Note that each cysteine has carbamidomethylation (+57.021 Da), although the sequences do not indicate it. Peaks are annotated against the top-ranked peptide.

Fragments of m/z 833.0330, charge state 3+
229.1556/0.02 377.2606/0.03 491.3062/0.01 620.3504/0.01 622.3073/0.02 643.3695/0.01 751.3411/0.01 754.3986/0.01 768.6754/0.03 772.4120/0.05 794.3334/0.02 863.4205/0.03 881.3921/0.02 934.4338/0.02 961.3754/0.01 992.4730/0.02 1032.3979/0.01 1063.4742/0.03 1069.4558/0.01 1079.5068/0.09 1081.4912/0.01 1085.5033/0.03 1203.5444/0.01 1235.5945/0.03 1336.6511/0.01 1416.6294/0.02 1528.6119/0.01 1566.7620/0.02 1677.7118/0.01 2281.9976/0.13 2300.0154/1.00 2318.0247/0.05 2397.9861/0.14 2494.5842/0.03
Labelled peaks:
y_3	377.2606
y_4	491.3062
y_5	620.3504
y_7	863.4205
y_8	992.4730
y_9	1079.5068
y_11	1235.5945
y_12	1336.6511
b_8	961.3754
b_9	1032.3979
b_9-H3PO4	934.4338
b_10-H3PO4	1063.4742
Assignment: S(ph)R(+6)EQSSEAAETGVSENEENPVR(+6) [very weak, 30%] / SR(+6)EQSS(ph)EAAETGVSENEENPVR(+6) [very weak, 30%] / SR(+6)EQS(ph)SEAAETGVSENEENPVR(+6) [very weak, 25%]
Too few site-determining ions to place the modification firmly.
Species: Homo sapiens

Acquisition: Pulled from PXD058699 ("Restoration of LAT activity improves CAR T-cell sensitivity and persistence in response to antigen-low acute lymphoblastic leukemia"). The sample originates from Homo sapiens. Protease for the digest: trypsin. Acquisition was done on Q Exactive HF-X. Where isotope peaks gave a fragment's charge, it was converted to its singly charged m/z.